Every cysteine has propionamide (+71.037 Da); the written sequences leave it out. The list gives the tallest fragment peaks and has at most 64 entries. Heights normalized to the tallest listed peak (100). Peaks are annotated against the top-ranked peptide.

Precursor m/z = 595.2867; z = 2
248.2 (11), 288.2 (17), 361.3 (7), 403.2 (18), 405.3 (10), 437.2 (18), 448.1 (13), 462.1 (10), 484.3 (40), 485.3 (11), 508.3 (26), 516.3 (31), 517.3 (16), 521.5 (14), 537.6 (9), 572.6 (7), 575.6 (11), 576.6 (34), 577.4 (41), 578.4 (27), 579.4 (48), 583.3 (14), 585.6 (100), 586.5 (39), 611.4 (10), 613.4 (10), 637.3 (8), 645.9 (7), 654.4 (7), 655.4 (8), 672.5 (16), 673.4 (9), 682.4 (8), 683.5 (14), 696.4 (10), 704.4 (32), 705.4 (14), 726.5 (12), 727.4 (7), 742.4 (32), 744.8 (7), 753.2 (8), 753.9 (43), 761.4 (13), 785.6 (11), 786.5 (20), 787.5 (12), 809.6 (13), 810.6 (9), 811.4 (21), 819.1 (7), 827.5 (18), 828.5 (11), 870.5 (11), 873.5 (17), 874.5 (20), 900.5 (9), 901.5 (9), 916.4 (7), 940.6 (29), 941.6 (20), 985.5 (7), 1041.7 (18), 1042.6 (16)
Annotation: 437.2 [y(3) +YVR], 508.3 [y(4) +A], 579.4 [y(5) +A], 742.4 [y(6) +Y], 870.5 [y(7) +Q], 985.5 [y(8) +D], 448.1 [b(4)], 611.4 [b(5) +Y], 682.4 [b(6) +A], 753.2 [b(7) +A], 916.4 [b(8) +Y], 654.4 [a(6)]
Plausible peptides:
1) FGDQYAAYVR - confident
Mods: none | Theoretical neutral mass: 1188.5564 Da | Precursor error: +2.1 ppm | Backbone bonds with an ion: 7 of 9 | Neutral mass: 1188.559 Da | Residues whose order the peaks leave open: F1-G2, V9-R10

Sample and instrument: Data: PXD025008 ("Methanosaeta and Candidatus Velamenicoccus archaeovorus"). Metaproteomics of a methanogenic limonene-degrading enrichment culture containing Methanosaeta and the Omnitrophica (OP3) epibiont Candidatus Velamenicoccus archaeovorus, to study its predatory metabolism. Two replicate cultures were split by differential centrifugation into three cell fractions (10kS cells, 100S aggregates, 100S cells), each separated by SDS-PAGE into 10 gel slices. Experimental condition: run type: fraction series; organism: Methanosaeta and Candidatus Velamenicoccus archaeovorus (enrichment culture); material: cells; medium: methanogenic medium with limonene as carbon source; extract: 10 000 S pellet (10kS cells); fraction: gel slice 02. Proteolytic enzyme: trypsin. Instrument and fragmentation method: LTQ Orbitrap Velos, CID. Fragment m/z values are accurate only to about 0.5.